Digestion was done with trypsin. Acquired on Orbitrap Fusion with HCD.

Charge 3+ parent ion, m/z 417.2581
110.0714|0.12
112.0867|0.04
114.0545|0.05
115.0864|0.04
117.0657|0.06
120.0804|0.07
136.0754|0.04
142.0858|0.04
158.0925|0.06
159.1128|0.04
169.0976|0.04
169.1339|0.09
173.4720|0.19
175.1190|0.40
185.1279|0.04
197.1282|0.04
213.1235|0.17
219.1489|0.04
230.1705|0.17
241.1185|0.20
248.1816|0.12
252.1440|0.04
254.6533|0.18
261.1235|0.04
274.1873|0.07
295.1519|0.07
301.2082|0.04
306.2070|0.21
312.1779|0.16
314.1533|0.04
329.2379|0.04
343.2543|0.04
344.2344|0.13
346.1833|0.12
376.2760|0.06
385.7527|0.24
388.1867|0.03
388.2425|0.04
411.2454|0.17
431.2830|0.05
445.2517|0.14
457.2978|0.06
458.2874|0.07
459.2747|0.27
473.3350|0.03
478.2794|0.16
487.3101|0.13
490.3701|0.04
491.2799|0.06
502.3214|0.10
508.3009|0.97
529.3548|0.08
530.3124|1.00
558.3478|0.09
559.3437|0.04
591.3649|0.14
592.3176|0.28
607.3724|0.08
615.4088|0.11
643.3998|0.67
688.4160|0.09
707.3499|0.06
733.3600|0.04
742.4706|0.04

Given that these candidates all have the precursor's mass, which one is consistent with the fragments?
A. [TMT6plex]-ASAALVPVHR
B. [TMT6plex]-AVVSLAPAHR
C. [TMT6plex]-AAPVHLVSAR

Candidate A, [TMT6plex]-ASAALVPVHR. Ion matches (b and y): 12 for A, 3 for B and 2 for C.

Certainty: 99%
Fragment matches:
| m/z | ion |
|---|---|
| 530.3124 | b4 |
| 508.3009 | y4 |
| 643.3998 | b5 |
| 175.1190 | y1 |
| 459.2747 | b3 |
| 254.6533 | y4++ |
| 411.2454 | y3 |
| 230.1705 | intact tag |
| 312.1779 | y2 |
| 110.0714 | immonium H |
| 502.3214 | a4 |
| 169.1339 | internal-VP-CO |
| 607.3724 | y5 |
| 295.1519 | y2-NH3 |
| 491.2799 | y4-NH3 |
| 158.0925 | y1-NH3 |
| 431.2830 | a3 |
| 388.2425 | b2 |
| 742.4706 | b6 |
| 301.2082 | b1 |
| 197.1282 | internal-VP |
| 112.0867 | immonium R-NH3 |
| 185.1279 | internal-AL |